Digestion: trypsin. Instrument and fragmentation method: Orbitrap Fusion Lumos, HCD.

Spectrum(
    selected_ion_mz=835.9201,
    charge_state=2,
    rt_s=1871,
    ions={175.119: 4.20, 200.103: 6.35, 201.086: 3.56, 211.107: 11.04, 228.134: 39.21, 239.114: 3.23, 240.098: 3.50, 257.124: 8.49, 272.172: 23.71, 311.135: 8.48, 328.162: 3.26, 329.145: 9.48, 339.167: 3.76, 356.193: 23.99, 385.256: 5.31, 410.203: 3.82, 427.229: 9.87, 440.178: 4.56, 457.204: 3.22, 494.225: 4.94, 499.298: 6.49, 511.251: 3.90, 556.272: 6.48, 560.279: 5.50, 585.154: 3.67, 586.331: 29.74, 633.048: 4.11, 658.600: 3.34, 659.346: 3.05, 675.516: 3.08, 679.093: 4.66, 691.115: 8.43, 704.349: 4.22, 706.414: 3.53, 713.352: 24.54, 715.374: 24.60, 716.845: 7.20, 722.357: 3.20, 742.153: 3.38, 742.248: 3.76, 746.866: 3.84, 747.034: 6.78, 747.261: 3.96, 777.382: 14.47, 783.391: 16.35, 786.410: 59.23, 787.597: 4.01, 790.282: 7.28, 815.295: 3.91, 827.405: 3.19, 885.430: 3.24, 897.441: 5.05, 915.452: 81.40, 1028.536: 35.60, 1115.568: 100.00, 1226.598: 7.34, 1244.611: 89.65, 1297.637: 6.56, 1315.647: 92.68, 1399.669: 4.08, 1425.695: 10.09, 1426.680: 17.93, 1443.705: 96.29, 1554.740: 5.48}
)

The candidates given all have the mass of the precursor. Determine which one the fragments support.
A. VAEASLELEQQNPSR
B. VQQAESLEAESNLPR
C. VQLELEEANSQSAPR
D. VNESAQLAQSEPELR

B, which is VQQAESLEAESNLPR. Matched b and y ions by option: 1 for A, 20 for B, 6 for C and 1 for D.

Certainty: 0.99
Fragment matches:
175.119 y1
272.172 y2
385.256 y3
499.298 y4
586.331 y5
715.374 y6
786.410 y7
915.452 y8
1028.536 y9
1115.568 y10
1244.611 y11
1315.647 y12
1443.705 y13
722.357 y13++
228.134 b2
356.193 b3
427.229 b4
556.272 b5
885.430 b8
1399.669 b13
897.441 y8-H2O
1226.598 y11-H2O
1297.637 y12-H2O
1425.695 y13-H2O
1426.680 y13-NH3
713.352 y13-H2O++
1554.740 y14-NH3
777.382 y14-H2O++
211.107 b2-NH3
339.167 b3-NH3
410.203 b4-NH3
827.405 p-NH3++
200.103 internal QA
201.086 internal AE
257.124 internal QQ
311.135 internal QAE-H2O
328.162 internal QQA
329.145 internal QAE
457.204 internal QQAE